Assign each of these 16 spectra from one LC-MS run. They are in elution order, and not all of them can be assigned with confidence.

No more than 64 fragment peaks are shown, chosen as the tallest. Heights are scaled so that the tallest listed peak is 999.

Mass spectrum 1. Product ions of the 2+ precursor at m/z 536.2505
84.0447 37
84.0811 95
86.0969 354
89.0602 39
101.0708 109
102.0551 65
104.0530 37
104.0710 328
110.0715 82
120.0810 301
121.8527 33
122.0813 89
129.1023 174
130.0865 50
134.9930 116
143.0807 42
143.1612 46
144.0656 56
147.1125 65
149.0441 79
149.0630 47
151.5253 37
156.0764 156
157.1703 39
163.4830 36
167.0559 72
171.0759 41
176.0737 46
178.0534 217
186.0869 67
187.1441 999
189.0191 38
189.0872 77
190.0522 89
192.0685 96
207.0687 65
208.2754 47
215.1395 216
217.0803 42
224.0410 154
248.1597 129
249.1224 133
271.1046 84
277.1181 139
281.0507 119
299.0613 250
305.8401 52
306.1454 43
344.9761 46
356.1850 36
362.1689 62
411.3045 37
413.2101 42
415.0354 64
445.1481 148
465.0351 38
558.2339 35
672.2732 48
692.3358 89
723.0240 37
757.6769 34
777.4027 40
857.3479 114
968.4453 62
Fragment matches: 84.0447: immonium Q-NH3, 86.0969: immonium L/I, 101.0708: immonium Q, 110.0715: immonium H, 156.0764: y1+, 187.1441: a2+, 215.1395: b2+, 271.1046: y2+, 413.2101: int(LGQN), 445.1481: y3+, 558.2339: y4+, 672.2732: y5+, 857.3479: y7+
Peptide matches:
  TLGQNIC[+71.0371]DH (85%)
Protein match: Iron-sulfur cluster carrier protein (DFE_0693, A0A2Z6AVY6) | Measured neutral mass: 1070.486 Da

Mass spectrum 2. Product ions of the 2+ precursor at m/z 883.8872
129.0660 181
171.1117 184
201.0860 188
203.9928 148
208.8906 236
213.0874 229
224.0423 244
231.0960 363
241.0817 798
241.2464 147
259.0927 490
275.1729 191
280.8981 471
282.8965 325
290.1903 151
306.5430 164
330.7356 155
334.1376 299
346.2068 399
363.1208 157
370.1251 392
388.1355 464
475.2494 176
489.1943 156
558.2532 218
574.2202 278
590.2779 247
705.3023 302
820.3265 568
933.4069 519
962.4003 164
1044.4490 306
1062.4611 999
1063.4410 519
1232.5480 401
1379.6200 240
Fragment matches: 171.1117: int(GI), 201.0860: int(EA), 231.0960: a2+, 241.0817: b2-H2O+, 259.0927: b2+, 275.1729: y2+, 334.1376: int(EFG), 346.2068: y3+, 370.1251: b3-H2O+, 388.1355: b3+, 475.2494: y4+, 574.2202: b5-H2O+, 590.2779: y5+, 705.3023: b6+, 820.3265: y7+, 933.4069: y8+, 1044.4490: b9-H2O+, 1062.4611: b9+, 1232.5480: y11+, 1379.6200: y12+
Peptide matches:
  EEEFGIEIDDDEAQK (99%)
Precursor error: +3.9 ppm | Explained intensity: 68% | Protein match: Acyl carrier protein (acpP, A0A2Z6B0G4) | Measured neutral mass: 1765.760 Da

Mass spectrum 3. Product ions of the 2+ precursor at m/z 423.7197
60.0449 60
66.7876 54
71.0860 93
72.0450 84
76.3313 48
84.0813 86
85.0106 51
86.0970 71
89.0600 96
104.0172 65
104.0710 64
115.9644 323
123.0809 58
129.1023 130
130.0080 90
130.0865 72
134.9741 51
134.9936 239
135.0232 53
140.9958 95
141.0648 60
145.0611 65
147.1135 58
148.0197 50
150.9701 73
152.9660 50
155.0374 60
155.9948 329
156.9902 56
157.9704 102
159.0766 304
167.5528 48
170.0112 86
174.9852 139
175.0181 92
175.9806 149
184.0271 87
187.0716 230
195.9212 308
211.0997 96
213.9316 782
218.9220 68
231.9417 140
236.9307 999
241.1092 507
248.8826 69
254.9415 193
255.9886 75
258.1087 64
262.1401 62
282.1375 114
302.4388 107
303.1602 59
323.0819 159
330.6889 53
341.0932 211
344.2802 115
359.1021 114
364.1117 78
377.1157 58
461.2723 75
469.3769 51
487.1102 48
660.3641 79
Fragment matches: 84.0813: immonium K-NH3, 129.1023: y1-H2O+, 130.0865: y1-NH3+, 147.1135: y1+, 159.0766: a2+, 187.0716: b2+, 258.1087: b3+, 262.1401: y2+, 330.6889: y6++, 461.2723: y4+, 660.3641: y6+
Peptide matches:
  DAAQAKDK (70%)
Measured neutral mass: 845.425 Da

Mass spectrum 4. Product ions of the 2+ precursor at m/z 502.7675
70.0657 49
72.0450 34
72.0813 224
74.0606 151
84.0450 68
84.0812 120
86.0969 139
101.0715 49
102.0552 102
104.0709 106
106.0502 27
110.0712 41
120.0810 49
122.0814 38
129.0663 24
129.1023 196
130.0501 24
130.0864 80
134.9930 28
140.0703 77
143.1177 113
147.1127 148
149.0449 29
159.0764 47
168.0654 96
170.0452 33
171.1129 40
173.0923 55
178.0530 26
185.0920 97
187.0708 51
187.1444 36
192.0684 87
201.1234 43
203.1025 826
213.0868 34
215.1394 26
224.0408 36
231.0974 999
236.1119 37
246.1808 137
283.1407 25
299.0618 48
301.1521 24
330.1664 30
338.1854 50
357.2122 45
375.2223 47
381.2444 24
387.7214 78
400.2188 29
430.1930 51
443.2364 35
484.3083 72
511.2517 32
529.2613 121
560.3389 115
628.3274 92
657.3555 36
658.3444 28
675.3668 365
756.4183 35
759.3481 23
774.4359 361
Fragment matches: 72.0813: immonium V, 74.0606: a1+, 84.0450: immonium E-H2O, 84.0812: immonium K-NH3, 102.0552: immonium E, 129.1023: y1-H2O+, 130.0864: y1-NH3+, 147.1127: y1+, 203.1025: a2+, 213.0868: b2-H2O+, 231.0974: b2+, 246.1808: y2+, 301.1521: int(N[+0.9840]GK), 330.1664: b3+, 338.1854: y6++, 357.2122: y3-H2O+, 375.2223: y3+, 387.7214: y7++, 400.2188: int(VN[+0.9840]GK), 430.1930: int(N[+0.9840]GKE), 443.2364: y8-H2O++, 560.3389: y5+, 657.3555: y6-H2O+, 658.3444: y6-NH3+, 675.3668: y6+, 756.4183: y7-H2O+, 759.3481: b7+, 774.4359: y7+
Peptide matches:
  TEVN[+0.9840]GKEVK (99%)
Precursor error: +1.8 ppm | Explained intensity: 69% | Protein match: Sulfite reductase, dissimilatory-type beta subunit (DFE_3071, A0A2Z6B2Q5) | Measured neutral mass: 1003.520 Da

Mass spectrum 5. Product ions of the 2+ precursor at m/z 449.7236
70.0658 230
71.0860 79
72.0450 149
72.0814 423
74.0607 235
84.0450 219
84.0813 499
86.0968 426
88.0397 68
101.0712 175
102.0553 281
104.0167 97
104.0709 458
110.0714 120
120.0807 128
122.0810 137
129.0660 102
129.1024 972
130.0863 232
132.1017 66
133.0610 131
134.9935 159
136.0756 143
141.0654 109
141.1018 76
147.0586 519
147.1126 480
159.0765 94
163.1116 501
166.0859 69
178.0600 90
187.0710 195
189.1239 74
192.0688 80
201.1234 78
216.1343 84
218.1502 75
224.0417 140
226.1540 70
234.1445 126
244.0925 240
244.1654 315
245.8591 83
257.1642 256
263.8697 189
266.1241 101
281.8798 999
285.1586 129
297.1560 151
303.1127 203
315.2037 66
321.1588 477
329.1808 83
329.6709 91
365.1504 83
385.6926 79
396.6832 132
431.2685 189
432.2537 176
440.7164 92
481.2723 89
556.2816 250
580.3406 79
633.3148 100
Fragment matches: 72.0814: immonium V, 84.0813: immonium K-NH3, 88.0397: immonium D, 110.0714: immonium H, 129.1024: y1-H2O+, 130.0863: y1-NH3+, 147.1126: y1+, 159.0765: a2+, 187.0710: b2+, 244.0925: b3+, 440.7164: p-H2O++, 556.2816: y6+
Peptide matches:
  ADGVGASGHK (45%)
Measured neutral mass: 897.433 Da

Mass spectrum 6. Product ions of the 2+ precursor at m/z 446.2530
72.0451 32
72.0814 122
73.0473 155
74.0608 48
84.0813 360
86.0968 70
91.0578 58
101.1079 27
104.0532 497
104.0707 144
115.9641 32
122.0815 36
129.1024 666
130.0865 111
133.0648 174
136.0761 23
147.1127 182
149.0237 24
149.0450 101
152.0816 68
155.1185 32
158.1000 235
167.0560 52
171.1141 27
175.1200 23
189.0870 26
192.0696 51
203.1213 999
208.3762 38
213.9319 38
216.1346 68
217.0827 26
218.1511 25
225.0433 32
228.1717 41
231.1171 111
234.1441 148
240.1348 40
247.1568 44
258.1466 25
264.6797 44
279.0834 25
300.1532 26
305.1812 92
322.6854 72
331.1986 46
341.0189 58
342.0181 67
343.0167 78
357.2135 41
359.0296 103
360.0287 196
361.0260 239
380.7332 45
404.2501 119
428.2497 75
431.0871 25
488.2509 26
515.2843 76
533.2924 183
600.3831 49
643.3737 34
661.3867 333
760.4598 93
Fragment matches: 72.0814: immonium V, 84.0813: immonium K-NH3, 101.1079: immonium K, 104.0532: immonium M, 129.1024: y1-H2O+, 130.0865: y1-NH3+, 147.1127: y1+, 171.1141: int(VA), 203.1213: a2+, 216.1346: y2-H2O+, 228.1717: int(VK), 231.1171: b2+, 234.1441: y2+, 258.1466: y5-H2O++, 300.1532: int(EVA), 305.1812: y3+, 322.6854: y6-NH3++, 331.1986: y6++, 357.2135: int(VKE), 380.7332: y7++, 404.2501: y4+, 428.2497: int(KEVA), 488.2509: b4+, 515.2843: y5-H2O+, 533.2924: y5+, 643.3737: y6-H2O+, 661.3867: y6+, 760.4598: y7+
Peptide matches:
  MVKEVASK (99%)
Precursor error: +2.1 ppm | Explained intensity: 65% | Protein match: Chaperonin GroEL (groEL, A0A2Z6B343) | Measured neutral mass: 890.491 Da

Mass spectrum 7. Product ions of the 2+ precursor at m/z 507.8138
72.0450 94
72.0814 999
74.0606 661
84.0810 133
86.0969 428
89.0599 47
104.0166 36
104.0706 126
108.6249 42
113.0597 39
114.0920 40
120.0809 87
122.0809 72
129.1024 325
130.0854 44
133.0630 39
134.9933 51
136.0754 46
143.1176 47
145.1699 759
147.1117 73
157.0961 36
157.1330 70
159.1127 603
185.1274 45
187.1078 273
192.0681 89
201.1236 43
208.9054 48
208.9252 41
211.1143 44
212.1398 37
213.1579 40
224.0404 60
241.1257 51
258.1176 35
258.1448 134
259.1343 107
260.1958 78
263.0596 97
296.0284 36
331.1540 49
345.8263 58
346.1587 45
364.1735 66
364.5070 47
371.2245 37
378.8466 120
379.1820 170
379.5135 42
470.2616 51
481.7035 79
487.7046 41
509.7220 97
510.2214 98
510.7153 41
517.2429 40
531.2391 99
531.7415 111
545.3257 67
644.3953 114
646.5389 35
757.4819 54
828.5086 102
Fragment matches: 72.0814: immonium V, 84.0810: immonium K-NH3, 86.0969: immonium L/I, 129.1024: y1-H2O+, 130.0854: y1-NH3+, 147.1117: y1+, 159.1127: a2+, 187.1078: b2+, 258.1448: b3+, 260.1958: y2+, 371.2245: b4+, 545.3257: y5+, 644.3953: y6+, 757.4819: y7+, 828.5086: y8+
Peptide matches:
  SVALVADVLK (99%)
Precursor error: +0.9 ppm | Explained intensity: 44% | Protein match: ATP synthase subunit alpha (atpA, A0A2Z6B2K2) | Measured neutral mass: 1013.613 Da

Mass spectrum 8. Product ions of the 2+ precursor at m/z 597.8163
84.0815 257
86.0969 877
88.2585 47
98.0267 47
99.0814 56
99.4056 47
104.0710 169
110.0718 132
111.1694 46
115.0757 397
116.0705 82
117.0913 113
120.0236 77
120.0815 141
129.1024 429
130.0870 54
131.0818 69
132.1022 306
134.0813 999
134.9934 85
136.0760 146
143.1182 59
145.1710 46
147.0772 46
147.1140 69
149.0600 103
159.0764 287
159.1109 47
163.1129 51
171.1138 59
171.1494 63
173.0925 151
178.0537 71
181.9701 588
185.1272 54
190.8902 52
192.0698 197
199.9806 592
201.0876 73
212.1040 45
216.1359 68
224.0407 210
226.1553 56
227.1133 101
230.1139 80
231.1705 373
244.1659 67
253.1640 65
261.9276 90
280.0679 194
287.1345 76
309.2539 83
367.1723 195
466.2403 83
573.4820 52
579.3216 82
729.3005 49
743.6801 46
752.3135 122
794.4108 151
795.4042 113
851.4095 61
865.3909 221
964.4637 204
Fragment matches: 84.0815: immonium K-NH3, 86.0969: immonium L/I, 132.1022: y1+, 136.0760: immonium Y, 216.1359: b2+, 231.1705: y2+, 752.3135: b6+, 865.3909: b7+, 964.4637: b8+
Peptide matches:
  SKEEYDLVVL (98%)
Precursor error: +0.1 ppm | Explained intensity: 26% | Protein match: Heterodisulfide reductase subunit A (DFE_2057, A0A2Z6B008) | Measured neutral mass: 1193.618 Da

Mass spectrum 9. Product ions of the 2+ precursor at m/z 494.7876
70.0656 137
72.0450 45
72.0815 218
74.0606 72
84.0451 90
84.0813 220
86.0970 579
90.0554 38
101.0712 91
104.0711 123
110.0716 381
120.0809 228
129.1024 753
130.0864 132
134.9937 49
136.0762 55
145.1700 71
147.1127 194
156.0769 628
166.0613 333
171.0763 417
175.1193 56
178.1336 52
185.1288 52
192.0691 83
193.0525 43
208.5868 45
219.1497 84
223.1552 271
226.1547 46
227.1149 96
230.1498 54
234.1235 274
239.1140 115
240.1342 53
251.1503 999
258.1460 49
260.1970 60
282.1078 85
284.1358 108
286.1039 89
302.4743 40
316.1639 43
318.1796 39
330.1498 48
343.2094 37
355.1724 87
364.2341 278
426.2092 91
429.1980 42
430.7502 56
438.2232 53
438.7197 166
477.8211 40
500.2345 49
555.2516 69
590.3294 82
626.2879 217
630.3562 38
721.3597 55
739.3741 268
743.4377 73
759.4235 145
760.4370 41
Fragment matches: 74.0606: a1+, 84.0451: immonium E-H2O, 84.0813: immonium K-NH3, 86.0970: immonium L/I, 129.1024: y1-H2O+, 130.0864: y1-NH3+, 147.1127: y1+, 230.1498: b2+, 260.1970: y2+, 759.4235: y7+
Peptide matches:
  TKDEALALK (30%)
Measured neutral mass: 987.561 Da

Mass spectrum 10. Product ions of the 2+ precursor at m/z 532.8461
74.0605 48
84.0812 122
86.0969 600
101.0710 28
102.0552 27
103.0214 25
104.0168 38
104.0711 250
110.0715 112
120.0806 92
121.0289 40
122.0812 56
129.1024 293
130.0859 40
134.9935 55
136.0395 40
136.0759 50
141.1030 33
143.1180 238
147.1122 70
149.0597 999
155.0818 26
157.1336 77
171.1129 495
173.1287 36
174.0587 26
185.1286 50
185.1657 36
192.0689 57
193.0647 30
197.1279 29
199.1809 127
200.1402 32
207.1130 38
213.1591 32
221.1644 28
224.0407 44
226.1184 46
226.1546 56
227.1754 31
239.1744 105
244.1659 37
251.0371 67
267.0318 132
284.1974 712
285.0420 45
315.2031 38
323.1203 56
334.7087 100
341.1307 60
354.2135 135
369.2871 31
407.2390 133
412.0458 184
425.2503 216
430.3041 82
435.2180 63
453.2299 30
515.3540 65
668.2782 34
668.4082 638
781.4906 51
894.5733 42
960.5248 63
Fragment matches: 84.0812: immonium K-NH3, 86.0969: immonium L/I, 129.1024: y1-H2O+, 130.0859: y1-NH3+, 143.1180: a2+, 147.1122: y1+, 171.1129: b2+, 226.1184: int(PGA), 226.1546: y2-H2O+, 244.1659: y2+, 284.1974: b3+, 315.2031: y3+, 334.7087: y7++, 354.2135: int(PGAK), 425.2503: int(PGAKA), 668.4082: y7+, 781.4906: y8+, 894.5733: y9+
Peptide matches:
  AVLIPGAKAPK (99%)
Precursor error: +2.1 ppm | Explained intensity: 51% | Protein match: Alanine dehydrogenase (DFE_2699, A0A2Z6B1S4) | Measured neutral mass: 1063.678 Da

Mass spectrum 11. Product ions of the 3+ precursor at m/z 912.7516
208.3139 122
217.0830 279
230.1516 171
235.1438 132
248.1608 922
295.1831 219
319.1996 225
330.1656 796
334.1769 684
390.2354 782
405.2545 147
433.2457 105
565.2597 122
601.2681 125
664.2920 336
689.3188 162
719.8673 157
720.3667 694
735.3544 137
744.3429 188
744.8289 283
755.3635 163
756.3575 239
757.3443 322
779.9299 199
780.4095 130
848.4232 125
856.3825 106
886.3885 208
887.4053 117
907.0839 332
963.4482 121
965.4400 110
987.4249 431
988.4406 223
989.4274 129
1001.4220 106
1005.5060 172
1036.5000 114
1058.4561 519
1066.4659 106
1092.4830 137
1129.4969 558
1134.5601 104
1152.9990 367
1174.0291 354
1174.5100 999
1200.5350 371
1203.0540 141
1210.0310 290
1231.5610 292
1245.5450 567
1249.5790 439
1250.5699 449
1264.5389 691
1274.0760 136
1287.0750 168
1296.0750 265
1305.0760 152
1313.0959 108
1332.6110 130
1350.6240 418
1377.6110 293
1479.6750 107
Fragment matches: 217.0830: int(DT), 230.1516: y2-H2O+, 248.1608: y2+, 319.1996: y3+, 334.1769: b3+, 390.2354: y4+, 405.2545: a4+, 433.2457: b4+, 565.2597: y11++, 744.3429: y14++, 757.3443: y7+, 886.3885: y8+, 907.0839: p-NH3+++, 987.4249: y9+, 1005.5060: b9+, 1058.4561: y10+, 1129.4969: y11+, 1134.5601: b10+, 1174.0291: b21++, 1200.5350: y12+, 1231.5610: b11-H2O+, 1249.5790: b11+, 1287.0750: b24-NH3++, 1332.6110: b12-H2O+, 1350.6240: b12+
Peptide matches:
  LGYVSVDRDEDTWAAATEETDAATK and a sodium ion in place of a proton (+21.982 Da), position not fixed by the fragments (90%)
Protein match: Porin (DFE_1517, A0A2Z6AYH9) | Measured neutral mass: 2735.233 Da

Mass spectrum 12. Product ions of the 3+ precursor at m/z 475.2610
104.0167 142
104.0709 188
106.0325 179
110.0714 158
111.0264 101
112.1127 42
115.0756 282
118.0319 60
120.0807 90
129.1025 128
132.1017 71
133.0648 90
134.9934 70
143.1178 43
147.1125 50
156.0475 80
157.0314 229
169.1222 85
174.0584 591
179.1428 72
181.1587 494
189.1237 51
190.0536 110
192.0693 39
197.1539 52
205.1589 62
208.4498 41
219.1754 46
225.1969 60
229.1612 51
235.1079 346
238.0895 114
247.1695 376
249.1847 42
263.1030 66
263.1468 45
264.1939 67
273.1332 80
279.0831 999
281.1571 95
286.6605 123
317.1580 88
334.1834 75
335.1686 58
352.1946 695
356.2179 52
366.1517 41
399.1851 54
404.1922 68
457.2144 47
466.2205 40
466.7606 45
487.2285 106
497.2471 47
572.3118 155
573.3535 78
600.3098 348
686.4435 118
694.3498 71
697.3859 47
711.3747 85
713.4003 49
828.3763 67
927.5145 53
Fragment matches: 110.0714: immonium H, 132.1017: y1+, 189.1237: y2+, 235.1079: b5-H2O++, 487.2285: b5+, 497.2471: y5+, 572.3118: a6+, 600.3098: b6+, 694.3498: y7-NH3+, 711.3747: y7+, 713.4003: b7+, 927.5145: b9+
Peptide matches:
  ADRSGIITLHGNGL (80%)
Measured neutral mass: 1422.761 Da

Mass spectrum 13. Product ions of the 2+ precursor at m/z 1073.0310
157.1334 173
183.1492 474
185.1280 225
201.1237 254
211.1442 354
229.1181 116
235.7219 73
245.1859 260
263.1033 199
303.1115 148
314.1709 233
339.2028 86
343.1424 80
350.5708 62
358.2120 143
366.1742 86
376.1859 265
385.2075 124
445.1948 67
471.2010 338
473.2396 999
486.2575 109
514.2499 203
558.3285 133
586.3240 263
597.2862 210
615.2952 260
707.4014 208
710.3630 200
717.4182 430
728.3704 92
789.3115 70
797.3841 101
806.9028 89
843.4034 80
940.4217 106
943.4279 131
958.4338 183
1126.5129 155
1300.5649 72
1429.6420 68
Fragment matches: 157.1334: a2+, 185.1280: b2+, 245.1859: y2+, 314.1709: b3+, 339.2028: int(QPI), 343.1424: int(PAC[+71.0371]), 358.2120: int(PIF), 376.1859: int(IFD), 385.2075: b4+, 445.1948: int(TLDD), 471.2010: int(PAC[+71.0371]Q), 473.2396: int(PIFD), 486.2575: a5+, 514.2499: b5+, 586.3240: int(PIFDL), 597.2862: b6-H2O+, 615.2952: b6+, 710.3630: b7-H2O+, 717.4182: y6+, 728.3704: b7+, 843.4034: b8+, 940.4217: b9-H2O+, 958.4338: b9+, 1126.5129: b11+, 1300.5649: b12+
Peptide matches:
  ALEAETLDDPAC[+71.0371]QPIFDLL (90%)
Protein match: Elongation factor Tu (tuf, A0A2Z6AV83) | Measured neutral mass: 2144.047 Da

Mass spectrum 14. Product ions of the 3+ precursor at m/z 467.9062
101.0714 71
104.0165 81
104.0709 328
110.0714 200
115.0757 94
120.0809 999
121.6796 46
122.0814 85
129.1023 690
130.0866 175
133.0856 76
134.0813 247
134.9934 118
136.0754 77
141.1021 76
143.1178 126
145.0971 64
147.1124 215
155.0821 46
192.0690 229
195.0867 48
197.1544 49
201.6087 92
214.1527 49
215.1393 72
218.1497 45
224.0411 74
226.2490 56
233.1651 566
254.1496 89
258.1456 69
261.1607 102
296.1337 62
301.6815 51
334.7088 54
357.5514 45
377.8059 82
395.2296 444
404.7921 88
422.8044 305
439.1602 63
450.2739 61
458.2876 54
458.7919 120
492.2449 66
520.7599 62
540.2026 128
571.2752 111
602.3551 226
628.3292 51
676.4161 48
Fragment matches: 110.0714: immonium H, 120.0809: immonium F, 129.1023: y1-H2O+, 130.0866: y1-NH3+, 147.1124: y1+, 233.1651: a2+, 258.1456: y2-H2O+, 261.1607: b2+, 296.1337: int(TGH), 301.6815: y5++, 439.1602: int(GHED), 492.2449: y8++, 520.7599: y9++, 571.2752: y10++, 602.3551: y5+
Peptide matches:
  FITGHEDPTKEK (85%)
Precursor error: +2.3 ppm | Explained intensity: 49% | Protein match: uroporphyrinogen-III C-methyltransferase (DFE_3081, A0A2Z6B2R7) | Measured neutral mass: 1400.697 Da

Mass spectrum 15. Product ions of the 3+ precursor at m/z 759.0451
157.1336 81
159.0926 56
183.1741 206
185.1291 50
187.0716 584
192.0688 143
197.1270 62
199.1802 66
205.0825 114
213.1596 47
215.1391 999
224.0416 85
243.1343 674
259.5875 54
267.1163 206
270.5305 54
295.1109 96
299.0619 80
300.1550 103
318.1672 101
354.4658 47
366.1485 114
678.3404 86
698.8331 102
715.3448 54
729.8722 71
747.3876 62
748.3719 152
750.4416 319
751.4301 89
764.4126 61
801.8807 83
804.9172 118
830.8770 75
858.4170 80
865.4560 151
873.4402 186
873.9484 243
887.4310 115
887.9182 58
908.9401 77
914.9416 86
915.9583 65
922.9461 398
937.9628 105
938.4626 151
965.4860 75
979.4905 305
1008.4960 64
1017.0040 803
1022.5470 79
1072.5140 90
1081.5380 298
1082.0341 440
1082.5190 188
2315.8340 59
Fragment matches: 157.1336: int(LA-CO), 185.1291: int(LA), 187.0716: y2-H2O+, 205.0825: y2+, 213.1596: int(LV), 215.1391: a2+, 243.1343: b2+, 300.1550: b3+, 318.1672: y3+, 678.3404: y18+++, 698.8331: y12++, 748.3719: y13++, 804.9172: y14++, 830.8770: b14++, 865.4560: y8+, 873.4402: y15++, 873.9484: y15++ isotope, 887.4310: b15++, 922.9461: b16++, 937.9628: y16++, 938.4626: y16++ isotope, 979.4905: b17++, 1008.4960: y18-NH3++, 1017.0040: y18++, 1072.5140: y19-H2O++, 1081.5380: y19++, 1082.0341: y19++ isotope
Peptide matches:
  IEGTEHLVMREDDILAIIEG with a sodium ion in place of a proton (+21.982 Da); the site is not settled (90%)
Protein match: Co-chaperonin GroES (groES, A0A2Z6B311) | Measured neutral mass: 2274.113 Da

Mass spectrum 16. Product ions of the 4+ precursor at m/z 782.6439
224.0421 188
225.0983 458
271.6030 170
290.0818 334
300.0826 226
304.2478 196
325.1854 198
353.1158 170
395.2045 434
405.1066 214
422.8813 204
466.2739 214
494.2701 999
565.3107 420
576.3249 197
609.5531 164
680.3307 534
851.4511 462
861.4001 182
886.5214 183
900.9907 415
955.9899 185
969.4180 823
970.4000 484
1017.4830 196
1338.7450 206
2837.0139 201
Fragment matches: 225.0983: b2+, 290.0818: int(DC[+71.0371]), 325.1854: int(PNL), 395.2045: b4+, 405.1066: int(DC[+71.0371]D), 494.2701: b5+, 565.3107: b6+, 680.3307: b7+, 851.4511: y7+, 969.4180: b9+, 1338.7450: y11+
Peptide matches:
  HSVAVADC[+71.0371]DVEEPNLHLFLNPHLDIEK with an M+2 precursor (60%)
  HSVAVADC[+71.0371]DVEEPN[+0.9840]LHLFLNPHLDIEK with an M+1 precursor (25%)
Deamidation and a 13C precursor both add about 1 Da.
Protein match: Cobyrinic acid ac-diamide synthase (DFE_0695, A0A2Z6AW13) | Measured neutral mass: 3126.546 Da (M+2 peak)

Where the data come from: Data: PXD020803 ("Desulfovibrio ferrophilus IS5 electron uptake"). Sample origin: Desulfovibrio ferrophilus. The study looks for proteins that may take part in cathodic electron uptake by the iron-corroding sulfate reducer Desulfovibrio ferrophilus IS5. Whole-cell proteomes were profiled. Recorded for this sample: strain: IS5; material: whole cells. Proteins were digested with trypsin. What were the spectra measured on? Q Exactive HF.